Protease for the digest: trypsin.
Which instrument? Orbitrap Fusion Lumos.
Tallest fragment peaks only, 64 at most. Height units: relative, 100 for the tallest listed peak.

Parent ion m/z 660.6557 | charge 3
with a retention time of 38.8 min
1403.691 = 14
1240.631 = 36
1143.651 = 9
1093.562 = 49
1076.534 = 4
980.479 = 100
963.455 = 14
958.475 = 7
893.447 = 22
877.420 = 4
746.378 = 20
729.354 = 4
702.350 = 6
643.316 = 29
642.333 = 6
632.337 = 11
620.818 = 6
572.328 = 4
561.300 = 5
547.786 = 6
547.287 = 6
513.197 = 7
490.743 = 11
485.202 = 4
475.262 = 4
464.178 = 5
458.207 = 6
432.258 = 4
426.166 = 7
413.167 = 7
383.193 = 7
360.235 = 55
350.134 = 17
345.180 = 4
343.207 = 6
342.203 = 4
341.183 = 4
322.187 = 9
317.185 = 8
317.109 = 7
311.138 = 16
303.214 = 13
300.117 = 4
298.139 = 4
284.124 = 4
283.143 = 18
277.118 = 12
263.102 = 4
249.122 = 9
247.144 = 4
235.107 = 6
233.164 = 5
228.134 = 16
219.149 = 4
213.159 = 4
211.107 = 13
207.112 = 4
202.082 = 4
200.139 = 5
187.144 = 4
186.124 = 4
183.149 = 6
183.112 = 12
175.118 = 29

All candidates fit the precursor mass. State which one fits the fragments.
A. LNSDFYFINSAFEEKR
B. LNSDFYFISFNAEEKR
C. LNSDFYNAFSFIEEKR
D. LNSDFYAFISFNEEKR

LNSDFYFISFNAEEKR, candidate B.

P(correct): 0.99
Fragment ions:
175.118: y1
303.214: y2
432.258: y3
561.300: y4
632.337: y5
746.378: y6
893.447: y7
980.479: y8
490.743: y8++
1093.562: y9
547.287: y9++
1240.631: y10
620.818: y10++
1403.691: y11
702.350: y11++
228.134: b2
729.354: y6-NH3
963.455: y8-NH3
1076.534: y9-NH3
211.107: b2-NH3
298.139: b3-NH3
413.167: b4-NH3
200.139: a2
202.082: int(NS)
207.112: int(SF-CO)
235.107: int(SF)
263.102: int(DF)
283.143: int(FY-CO)
311.138: int(FY)
317.109: int(NSD)
350.134: int(SDF)
426.166: int(DFY)
458.207: int(FYF)
464.178: int(NSDF)
513.197: int(SDFY)
547.786: y9++ M+1